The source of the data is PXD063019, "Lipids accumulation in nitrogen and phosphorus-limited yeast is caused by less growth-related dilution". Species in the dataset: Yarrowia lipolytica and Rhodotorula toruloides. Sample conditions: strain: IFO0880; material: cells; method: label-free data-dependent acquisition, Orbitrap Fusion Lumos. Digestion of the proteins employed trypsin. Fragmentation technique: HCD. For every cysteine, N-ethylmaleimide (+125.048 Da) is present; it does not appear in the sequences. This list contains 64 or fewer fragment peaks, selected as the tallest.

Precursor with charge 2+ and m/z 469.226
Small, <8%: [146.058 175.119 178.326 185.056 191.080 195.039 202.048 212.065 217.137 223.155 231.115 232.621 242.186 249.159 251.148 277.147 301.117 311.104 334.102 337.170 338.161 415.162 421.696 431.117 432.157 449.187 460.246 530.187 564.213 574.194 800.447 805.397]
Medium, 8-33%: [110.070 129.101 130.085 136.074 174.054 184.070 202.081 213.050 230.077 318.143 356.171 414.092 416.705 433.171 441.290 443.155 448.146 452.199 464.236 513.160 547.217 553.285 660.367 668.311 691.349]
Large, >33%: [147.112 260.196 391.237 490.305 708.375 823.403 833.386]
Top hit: NDW(+31.99)VMIK
ID confidence: 90%
Modifications: dioxidation on W3; Formula: C41H64N10O13S; Share of listed intensity explained: 55%; Bonds covered: 6 of 6; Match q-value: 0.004; Precursor neutral mass: 936.437 Da; Order taken from the database: none
What each peak is:
m/z 147.112: y1
m/z 391.237: y3
m/z 823.403: y6
m/z 490.305: y4
m/z 708.375: y5
m/z 260.196: y2
m/z 213.050: b2-NH3
m/z 130.085: y1-NH3
m/z 691.349: y5-NH3
m/z 230.077: b2
m/z 129.101: y1-H2O
m/z 448.146: b3
m/z 433.171: int. DW(+31.99)V
m/z 202.081: a2
m/z 547.217: b4
m/z 318.143: int. W(+31.99)V
m/z 431.117: b3-NH3
m/z 449.187: int. W(+31.99)VM
m/z 212.065: b2-H2O
m/z 334.102: int. DW(+31.99)
m/z 530.187: b4-NH3
m/z 564.213: int. DW(+31.99)VM
m/z 242.186: y2-H2O
m/z 231.115: int. VM
m/z 805.397: y6-H2O